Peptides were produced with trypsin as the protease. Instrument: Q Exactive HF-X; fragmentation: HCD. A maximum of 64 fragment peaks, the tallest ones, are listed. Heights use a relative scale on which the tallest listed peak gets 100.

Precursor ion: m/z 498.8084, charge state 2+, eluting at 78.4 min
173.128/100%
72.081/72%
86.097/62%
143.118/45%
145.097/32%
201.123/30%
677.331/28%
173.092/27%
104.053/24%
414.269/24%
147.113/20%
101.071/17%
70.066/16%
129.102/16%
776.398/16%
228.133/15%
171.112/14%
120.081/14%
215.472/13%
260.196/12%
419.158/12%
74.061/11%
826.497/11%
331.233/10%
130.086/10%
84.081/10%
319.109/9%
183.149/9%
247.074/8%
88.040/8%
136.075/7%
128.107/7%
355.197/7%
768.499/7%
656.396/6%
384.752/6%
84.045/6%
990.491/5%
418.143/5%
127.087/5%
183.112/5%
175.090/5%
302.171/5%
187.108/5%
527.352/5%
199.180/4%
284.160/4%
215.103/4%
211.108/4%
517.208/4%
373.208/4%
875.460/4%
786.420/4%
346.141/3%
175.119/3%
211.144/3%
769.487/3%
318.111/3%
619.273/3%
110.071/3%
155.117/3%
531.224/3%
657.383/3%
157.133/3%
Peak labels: 147.113 is y1 +K | 260.196 is y2 +L | 414.269 is y4 +PG | 527.352 is y5 +I | 656.396 is y6 +E | 769.487 is y7 +L | 826.497 is y8 +G | 171.112 is b2 +GL | 228.133 is b3 +G | 129.102 is y1-H2O | 130.086 is y1-NH3 | 143.118 is a2 | 70.066 is imm(P) | 84.045 is imm(E-H2O) | 84.081 is imm(K-NH3) | 86.097 is imm(L/I)
Peptide: GLGLEIPGLK - very strong, 99%
Formula: C46H81N11O13
Error: +0.7 ppm
Share of listed intensity explained: 32%
Cleavages seen: 7 of 9
Neutral mass: 995.602 Da
Specificity: one end was not made by the enzyme